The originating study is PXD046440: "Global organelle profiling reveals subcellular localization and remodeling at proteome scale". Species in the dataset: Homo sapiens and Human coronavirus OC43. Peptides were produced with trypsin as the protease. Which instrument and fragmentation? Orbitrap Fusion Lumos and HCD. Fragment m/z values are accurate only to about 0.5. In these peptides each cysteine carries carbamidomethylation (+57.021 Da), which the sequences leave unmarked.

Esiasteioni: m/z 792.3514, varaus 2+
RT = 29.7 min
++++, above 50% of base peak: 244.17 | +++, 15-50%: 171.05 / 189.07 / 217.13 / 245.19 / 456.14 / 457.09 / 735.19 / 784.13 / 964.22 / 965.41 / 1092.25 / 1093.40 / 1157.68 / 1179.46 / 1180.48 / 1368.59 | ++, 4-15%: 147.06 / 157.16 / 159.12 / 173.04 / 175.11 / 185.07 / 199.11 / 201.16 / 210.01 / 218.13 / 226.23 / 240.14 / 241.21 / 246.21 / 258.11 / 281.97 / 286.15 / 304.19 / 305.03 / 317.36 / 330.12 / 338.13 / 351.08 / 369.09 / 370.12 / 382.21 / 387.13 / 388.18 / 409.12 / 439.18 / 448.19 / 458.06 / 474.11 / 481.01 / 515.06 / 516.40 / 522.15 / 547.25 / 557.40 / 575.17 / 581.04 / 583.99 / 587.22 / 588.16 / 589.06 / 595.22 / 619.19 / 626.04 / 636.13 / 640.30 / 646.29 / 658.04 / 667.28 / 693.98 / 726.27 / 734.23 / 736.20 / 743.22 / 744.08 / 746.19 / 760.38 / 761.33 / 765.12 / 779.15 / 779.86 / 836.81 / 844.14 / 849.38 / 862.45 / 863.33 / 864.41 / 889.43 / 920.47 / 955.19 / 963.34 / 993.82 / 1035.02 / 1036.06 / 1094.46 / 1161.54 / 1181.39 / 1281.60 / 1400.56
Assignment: SESTSGATQ[+0.9840]FMPDPK
Assignment confidence: probable, 85%
Competing matches: none
PTMs: deamidation on Q9 | Elemental formula: C66H102N16O27S | Monoisotopic mass: 1582.6821 Da | Mass error: +3.9 ppm | Matched intensity: 35% | Cleavages seen: 11 of 14 | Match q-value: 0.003 | Source protein: MICOS complex subunit MIC27 (APOOL, Q6UXV4) | Protein positions: 235-249 | Taxon: Homo sapiens | Observed mass: 1582.688 Da | Order taken from the database: S1-E2, G6-A7, P12-D13
Identified fragments:
147.06 y1
189.07 a2
199.11 b2-H2O
217.13 b2
226.23 y2-H2O
244.17 y2
286.15 b3-H2O
304.19 b3
387.13 b4-H2O
439.18 y4-NH3
456.14 y4
474.11 b5-H2O
587.22 y5
734.23 y6
863.33 y7
964.22 y8
965.41 y8 M+1
1092.25 y10
1161.54 y11-H2O
1179.46 y11